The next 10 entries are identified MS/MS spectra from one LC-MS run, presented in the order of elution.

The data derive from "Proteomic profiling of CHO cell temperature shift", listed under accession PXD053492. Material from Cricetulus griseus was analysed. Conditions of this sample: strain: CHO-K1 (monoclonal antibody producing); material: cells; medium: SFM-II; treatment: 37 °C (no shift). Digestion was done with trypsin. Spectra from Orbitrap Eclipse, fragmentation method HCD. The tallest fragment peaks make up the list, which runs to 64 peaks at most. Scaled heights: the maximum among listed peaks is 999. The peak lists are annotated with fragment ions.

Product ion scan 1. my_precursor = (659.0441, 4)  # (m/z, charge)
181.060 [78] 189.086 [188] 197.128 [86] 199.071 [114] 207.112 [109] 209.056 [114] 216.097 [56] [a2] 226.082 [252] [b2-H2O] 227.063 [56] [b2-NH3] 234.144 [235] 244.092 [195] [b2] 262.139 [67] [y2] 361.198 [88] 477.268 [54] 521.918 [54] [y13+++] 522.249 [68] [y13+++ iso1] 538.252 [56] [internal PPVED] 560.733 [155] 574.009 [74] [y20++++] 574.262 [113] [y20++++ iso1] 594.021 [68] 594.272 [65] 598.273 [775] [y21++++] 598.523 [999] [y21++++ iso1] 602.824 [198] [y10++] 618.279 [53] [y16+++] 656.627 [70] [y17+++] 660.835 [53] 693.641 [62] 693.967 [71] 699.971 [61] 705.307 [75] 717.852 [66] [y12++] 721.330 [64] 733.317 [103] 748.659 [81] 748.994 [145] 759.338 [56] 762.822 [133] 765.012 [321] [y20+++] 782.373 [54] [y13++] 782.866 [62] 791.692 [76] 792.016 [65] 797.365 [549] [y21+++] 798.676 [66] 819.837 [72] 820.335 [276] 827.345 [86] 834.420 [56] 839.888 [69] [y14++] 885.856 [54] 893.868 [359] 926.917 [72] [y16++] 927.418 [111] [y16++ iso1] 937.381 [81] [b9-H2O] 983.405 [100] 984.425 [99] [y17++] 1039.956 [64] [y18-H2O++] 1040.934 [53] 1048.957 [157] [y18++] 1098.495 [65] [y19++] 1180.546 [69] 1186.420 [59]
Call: ENPPVEDSSDEDDKRNPGNLYDK - 99%
Modifications: none | Theoretical neutral mass: 2632.1525 Da | Error: -2.0 ppm | Explained intensity: 56%

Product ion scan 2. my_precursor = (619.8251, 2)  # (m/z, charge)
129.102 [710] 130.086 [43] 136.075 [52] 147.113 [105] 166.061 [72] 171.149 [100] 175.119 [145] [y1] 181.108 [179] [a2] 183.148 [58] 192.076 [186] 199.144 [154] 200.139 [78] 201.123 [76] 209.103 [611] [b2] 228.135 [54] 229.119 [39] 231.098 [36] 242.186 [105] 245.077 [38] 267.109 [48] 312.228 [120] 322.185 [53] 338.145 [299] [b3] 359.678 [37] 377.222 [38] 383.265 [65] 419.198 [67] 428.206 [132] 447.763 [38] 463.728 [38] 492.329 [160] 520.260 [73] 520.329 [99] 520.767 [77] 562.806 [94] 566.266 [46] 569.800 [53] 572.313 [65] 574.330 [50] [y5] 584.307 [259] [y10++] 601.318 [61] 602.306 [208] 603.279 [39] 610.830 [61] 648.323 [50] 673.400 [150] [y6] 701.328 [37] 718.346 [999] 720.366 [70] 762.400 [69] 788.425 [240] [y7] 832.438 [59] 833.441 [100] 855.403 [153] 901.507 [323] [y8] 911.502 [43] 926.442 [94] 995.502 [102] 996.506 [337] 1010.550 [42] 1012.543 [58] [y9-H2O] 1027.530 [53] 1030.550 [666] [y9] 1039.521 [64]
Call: AHEIDVQSIAR - 99%
Modifications: none | Theoretical neutral mass: 1237.6415 Da | Error: -4.7 ppm | Explained intensity: 34%

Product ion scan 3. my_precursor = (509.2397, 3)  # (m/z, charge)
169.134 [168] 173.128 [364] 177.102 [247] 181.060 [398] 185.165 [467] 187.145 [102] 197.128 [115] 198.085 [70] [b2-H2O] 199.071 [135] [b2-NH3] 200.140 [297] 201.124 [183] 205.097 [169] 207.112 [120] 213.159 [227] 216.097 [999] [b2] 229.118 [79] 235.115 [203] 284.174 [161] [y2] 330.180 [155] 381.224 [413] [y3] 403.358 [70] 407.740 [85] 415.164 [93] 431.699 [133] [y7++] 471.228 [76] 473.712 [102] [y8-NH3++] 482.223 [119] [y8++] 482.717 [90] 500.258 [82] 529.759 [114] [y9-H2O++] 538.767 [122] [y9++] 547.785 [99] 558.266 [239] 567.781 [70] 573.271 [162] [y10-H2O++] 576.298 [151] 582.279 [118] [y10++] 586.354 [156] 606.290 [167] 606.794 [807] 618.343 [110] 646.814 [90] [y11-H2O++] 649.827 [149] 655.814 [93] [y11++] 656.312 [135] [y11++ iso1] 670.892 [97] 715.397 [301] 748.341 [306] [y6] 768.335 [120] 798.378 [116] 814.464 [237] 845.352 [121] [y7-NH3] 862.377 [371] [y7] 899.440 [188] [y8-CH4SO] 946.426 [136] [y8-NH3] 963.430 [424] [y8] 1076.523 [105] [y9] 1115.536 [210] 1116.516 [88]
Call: SQFSLTNGM(+15.99)YPHK - 99%
Modifications: oxidation on M9 | Theoretical neutral mass: 1524.7031 Da | Error: -3.8 ppm | Explained intensity: 40%

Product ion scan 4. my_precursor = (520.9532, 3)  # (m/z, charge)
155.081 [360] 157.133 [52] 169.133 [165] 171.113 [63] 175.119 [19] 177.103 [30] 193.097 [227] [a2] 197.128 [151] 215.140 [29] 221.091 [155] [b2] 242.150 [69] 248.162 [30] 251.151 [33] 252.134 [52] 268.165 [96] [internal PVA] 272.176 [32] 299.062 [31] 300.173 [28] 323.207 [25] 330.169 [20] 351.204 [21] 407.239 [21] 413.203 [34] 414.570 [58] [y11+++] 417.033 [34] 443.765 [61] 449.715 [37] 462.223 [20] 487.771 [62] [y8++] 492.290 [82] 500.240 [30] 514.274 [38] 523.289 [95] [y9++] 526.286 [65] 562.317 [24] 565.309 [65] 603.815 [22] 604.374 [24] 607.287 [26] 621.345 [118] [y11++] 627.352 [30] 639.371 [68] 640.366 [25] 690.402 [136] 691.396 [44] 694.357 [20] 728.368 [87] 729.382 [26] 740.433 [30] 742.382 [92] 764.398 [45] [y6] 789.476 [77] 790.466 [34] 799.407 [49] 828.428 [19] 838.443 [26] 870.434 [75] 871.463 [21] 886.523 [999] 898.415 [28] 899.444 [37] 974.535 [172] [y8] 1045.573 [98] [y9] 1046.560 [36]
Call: GYVPVAPIC(+57.02)TDKIK - 90%
Modifications: carbamidomethylation on C9 | Theoretical neutral mass: 1559.8382 Da | Error: -0.2 ppm | Explained intensity: 23% | Source protein: Putative protein-lysine deacylase ABHD14B (Abhd14b, G3H894) | Residues: 130-143

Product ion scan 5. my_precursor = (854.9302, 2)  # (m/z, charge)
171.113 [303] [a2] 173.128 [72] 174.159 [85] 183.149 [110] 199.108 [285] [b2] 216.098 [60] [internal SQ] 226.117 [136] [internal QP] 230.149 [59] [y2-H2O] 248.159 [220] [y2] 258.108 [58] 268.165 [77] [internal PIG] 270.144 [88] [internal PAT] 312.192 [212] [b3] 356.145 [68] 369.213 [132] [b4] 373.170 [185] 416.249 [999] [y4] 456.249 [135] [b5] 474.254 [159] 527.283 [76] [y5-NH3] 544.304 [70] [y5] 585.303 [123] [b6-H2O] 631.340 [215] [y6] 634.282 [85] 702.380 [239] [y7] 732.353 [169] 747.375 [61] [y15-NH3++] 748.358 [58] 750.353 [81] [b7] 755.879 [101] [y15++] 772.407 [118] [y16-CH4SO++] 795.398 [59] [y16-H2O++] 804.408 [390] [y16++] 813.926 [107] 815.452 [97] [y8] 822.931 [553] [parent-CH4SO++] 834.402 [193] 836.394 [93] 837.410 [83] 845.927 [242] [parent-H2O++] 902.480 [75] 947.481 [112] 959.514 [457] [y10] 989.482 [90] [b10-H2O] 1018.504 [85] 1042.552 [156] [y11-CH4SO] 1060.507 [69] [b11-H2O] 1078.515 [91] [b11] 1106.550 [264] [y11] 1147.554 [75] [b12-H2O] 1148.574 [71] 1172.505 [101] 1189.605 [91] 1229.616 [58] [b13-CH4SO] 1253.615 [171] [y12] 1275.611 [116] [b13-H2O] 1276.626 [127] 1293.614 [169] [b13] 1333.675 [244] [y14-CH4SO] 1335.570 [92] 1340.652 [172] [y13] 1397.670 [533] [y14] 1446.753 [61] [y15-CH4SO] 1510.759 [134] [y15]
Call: TPIGSFM(+15.99)GSLASQPATK - 99%
Modifications: oxidation on M7 | Theoretical neutral mass: 1707.8502 Da | Error: -2.5 ppm | Explained intensity: 78%

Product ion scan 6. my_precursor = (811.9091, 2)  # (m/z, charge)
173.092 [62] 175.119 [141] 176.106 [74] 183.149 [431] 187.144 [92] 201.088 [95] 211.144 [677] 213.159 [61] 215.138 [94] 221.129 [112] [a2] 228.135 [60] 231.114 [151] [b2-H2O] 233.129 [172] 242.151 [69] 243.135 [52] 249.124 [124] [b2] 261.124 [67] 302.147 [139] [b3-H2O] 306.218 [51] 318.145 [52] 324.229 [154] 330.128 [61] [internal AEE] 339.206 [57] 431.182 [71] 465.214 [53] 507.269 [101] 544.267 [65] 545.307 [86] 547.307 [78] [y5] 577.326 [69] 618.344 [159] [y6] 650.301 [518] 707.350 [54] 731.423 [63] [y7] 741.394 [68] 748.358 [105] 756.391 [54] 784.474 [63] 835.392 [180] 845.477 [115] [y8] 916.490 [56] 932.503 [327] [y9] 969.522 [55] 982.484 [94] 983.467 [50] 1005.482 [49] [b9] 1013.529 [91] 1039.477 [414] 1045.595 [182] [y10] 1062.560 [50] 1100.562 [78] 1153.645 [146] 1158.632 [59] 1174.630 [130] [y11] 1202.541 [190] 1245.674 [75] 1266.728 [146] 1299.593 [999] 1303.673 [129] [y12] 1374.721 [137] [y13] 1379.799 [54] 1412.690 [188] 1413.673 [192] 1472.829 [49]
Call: FTAEELSNIASELAK - 90%
Modifications: none | Theoretical neutral mass: 1621.8199 Da | Error: -10.0 ppm | Explained intensity: 22% | Source protein: Ras GTPase-activating-like protein IQGAP3 isoform X1 (Iqgap3, A0A9J7J4X4) | Residues: 167-181
Further peaks fit a co-eluting peptide: LPLPYGFSAMQGWR (2+), giving 175.119: y1 | 211.144: b2 | 324.229: b3 | 748.358: y6 | 835.392: y7 | 1039.477: y9 | 1202.541: y10 | 1299.593: y11

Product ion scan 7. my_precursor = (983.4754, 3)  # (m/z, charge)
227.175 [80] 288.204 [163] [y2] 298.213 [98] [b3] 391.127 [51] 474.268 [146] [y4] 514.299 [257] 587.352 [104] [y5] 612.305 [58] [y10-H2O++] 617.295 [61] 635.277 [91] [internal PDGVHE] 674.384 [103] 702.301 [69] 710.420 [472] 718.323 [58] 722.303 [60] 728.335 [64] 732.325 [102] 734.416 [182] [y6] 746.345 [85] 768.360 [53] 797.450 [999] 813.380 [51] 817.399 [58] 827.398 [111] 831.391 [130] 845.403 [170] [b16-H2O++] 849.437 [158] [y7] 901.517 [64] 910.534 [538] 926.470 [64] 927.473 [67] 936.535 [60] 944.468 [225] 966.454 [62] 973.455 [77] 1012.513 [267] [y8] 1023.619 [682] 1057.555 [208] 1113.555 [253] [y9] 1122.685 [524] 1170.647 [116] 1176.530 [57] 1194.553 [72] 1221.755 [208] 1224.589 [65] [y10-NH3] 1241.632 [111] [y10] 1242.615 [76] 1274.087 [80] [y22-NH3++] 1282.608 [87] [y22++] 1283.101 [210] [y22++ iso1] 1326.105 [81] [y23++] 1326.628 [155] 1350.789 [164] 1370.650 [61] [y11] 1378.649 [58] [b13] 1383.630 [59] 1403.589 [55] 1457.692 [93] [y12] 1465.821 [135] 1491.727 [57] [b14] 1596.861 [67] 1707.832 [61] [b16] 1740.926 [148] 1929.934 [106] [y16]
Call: ALLSPDGVHEPFDLSEQTYDFLGEIR - 99%
Modifications: none | Theoretical neutral mass: 2947.4240 Da | Error: -6.6 ppm | Explained intensity: 29%

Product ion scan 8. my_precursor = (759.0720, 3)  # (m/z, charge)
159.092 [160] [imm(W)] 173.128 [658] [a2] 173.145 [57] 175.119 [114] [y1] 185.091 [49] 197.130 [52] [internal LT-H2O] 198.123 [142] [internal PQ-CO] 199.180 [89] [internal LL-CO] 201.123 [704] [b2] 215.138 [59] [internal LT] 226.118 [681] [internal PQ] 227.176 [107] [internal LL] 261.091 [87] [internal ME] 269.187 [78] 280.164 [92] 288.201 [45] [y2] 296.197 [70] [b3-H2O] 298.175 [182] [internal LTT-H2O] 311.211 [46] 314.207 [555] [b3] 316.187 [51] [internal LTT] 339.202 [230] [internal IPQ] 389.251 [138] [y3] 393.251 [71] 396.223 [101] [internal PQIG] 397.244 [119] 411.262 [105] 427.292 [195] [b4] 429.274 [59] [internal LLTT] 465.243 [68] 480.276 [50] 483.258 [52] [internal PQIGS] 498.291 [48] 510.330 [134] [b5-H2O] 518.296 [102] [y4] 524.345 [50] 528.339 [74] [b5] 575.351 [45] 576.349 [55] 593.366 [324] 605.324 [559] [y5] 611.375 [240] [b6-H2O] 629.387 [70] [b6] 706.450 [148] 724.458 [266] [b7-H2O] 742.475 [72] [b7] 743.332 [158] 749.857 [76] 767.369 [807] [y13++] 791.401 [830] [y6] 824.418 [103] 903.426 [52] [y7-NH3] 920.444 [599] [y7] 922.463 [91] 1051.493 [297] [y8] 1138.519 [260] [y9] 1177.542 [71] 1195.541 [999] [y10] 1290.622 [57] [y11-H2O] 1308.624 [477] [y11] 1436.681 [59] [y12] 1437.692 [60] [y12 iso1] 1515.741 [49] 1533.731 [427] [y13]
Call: SLLLTTIPQIGSMEWSETLR - 99%
Modifications: none | Theoretical neutral mass: 2274.1930 Da | Error: +0.5 ppm | Explained intensity: 85% | Source protein: S-methyl-5'-thioadenosine phosphorylase (MTAP, G3I0I7) | Residues: 236-255

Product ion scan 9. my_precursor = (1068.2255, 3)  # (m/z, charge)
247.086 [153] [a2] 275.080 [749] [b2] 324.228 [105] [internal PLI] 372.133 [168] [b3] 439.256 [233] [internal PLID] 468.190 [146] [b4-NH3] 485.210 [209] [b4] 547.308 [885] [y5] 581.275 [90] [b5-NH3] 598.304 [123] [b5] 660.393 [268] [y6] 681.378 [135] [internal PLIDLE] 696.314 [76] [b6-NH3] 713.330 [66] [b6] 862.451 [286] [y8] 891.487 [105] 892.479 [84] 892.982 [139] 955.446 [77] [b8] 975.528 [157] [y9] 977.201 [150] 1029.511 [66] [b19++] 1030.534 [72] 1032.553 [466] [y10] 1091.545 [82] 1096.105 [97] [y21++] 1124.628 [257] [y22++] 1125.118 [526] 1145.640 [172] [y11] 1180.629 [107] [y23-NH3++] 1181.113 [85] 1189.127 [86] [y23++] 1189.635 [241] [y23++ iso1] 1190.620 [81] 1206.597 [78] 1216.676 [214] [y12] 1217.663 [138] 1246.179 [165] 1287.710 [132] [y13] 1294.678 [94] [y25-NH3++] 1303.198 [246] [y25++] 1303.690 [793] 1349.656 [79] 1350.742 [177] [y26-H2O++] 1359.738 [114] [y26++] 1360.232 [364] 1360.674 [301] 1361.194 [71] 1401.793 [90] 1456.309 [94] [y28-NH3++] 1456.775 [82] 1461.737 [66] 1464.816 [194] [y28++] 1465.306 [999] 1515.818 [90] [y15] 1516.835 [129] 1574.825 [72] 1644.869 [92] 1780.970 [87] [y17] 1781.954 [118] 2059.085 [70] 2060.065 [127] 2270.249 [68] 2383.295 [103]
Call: NC(+57.02)PLIDLEGPSLLHQDLAALGISDIPTTTK - 99%
Modifications: carbamidomethylation on C2 | Theoretical neutral mass: 3201.6591 Da | Error: -1.4 ppm | Explained intensity: 56%

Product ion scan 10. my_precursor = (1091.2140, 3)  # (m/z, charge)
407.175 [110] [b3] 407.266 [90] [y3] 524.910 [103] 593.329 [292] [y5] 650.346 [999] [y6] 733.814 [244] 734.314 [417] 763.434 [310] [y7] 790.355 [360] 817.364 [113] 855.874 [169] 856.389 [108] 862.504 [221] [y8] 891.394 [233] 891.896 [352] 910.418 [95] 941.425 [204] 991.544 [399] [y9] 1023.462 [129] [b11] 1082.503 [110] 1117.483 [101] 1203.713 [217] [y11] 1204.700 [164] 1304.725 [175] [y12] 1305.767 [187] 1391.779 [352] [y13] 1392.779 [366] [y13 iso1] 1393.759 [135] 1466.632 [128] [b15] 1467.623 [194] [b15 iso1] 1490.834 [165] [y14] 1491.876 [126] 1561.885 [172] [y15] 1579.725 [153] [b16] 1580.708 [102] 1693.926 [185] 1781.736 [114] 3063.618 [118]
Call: MFQSTAGSGGVQEDALMAVSTLVEVLGGEFLK - 90%
Modifications: none | Theoretical neutral mass: 3270.6152 Da | Error: +1.5 ppm | Explained intensity: 54%